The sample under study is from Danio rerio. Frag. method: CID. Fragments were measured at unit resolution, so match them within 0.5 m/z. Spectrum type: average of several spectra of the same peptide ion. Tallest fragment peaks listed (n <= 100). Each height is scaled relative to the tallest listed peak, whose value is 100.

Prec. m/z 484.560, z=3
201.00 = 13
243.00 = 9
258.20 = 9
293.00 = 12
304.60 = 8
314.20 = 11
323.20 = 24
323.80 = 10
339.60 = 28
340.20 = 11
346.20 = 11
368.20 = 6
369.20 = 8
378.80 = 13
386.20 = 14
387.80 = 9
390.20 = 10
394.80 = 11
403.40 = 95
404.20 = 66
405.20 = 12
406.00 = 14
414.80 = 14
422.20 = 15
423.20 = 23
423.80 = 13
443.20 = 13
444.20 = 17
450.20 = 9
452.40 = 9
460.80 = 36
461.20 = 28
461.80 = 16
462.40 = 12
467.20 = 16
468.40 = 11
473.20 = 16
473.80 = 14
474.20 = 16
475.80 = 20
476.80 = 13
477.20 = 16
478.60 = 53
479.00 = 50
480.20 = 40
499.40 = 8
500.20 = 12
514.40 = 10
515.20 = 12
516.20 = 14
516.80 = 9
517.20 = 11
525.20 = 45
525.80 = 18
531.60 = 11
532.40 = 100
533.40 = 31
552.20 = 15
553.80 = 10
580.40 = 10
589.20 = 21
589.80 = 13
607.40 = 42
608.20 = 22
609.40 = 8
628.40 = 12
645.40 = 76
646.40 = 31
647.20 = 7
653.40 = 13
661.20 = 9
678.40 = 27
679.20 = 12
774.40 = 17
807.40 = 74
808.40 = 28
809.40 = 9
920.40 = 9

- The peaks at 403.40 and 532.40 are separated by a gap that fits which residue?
  Difference 129.00, in line with glutamate (E) (residue mass 129.04).

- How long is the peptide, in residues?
  Number of residues: 13.

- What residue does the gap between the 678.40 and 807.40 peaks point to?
  A gap of 129.00 fits glutamate (E), residue mass 129.04.

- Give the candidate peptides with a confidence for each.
    YEEGQAELEGAQK: 99%

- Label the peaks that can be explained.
  346.20 y3 +AQK | 403.40 y4 +G | 532.40 y5 +E | 323.20 y6++ +L | 774.40 y7 +E | 387.80 y7++ | 422.20 b3 +YEE | 607.40 b5 +GQ | 678.40 b6 +A | 807.40 b7 +E | 920.40 b8 +L | 460.80 b8++ | 525.20 b9++ +E | 553.80 b10++ +G | 653.40 b12++ +AQ | 514.40 y5-H2O | 516.20 y10++ or b9-H2O++ | 580.40 y11++ or b11-H2O++ | 479.00 precursor-H2O+++ | 533.40 y5 isotope | 808.40 b7 isotope

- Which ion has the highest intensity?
  mz=532.40; ion=y5; description=the last 5 residues (EGAQK), charge 1+

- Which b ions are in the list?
  b3, b5, b6, b7, b8, b9, b10 and b12.

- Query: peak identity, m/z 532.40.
  The ion at m/z 532.40 is y5, corresponding to the last 5 residues (EGAQK), charge 1+.

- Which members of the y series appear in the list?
  y3, y4, y5, y6 and y7.